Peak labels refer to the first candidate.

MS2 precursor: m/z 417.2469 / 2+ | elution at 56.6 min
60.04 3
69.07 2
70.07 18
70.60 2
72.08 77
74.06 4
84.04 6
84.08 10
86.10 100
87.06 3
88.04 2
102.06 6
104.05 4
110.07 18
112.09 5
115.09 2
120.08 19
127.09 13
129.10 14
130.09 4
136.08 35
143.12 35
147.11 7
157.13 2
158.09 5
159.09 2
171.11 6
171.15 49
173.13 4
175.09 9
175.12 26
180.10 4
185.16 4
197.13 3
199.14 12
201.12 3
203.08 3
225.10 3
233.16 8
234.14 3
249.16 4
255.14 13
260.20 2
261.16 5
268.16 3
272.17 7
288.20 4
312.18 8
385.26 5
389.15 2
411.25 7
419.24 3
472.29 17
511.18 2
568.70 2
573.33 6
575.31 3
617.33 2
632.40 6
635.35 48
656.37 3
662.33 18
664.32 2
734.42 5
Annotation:
mz,ion
86.10,Imm-L/I
72.08,Imm-V
171.15,a2+
635.35,y5+
136.08,Imm-Y
175.12,y1+
70.07,Imm-P
472.29,y4+
255.14,y2-NH3+
199.14,b2+
272.17,y2+
158.09,y1-NH3+
734.42,y6+
112.09,Imm-R-NH3
385.26,y3+
173.13,SL-CO internal
60.04,Imm-S
201.12,SL internal
617.33,y5-H2O+
Assignment: VVYSLPR
How sure: very strong
PTMs: none
Chemical formula: C39H64N10O10
Bonds covered: 6 of 6
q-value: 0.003
Protein: Neurobeachin (Nbea, Q9EPN1)
Position in protein: 2240-2246
Observed mass: 832.479 Da

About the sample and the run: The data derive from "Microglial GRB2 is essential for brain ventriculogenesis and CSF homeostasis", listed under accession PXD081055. Sample origin: Mus musculus. Recorded for this sample: material: whole brain; genotype: wild type (Grb2 fl/fl control). Enzyme: trypsin. The measurements used Q Exactive Plus as the mass spectrometer and HCD for fragmentation.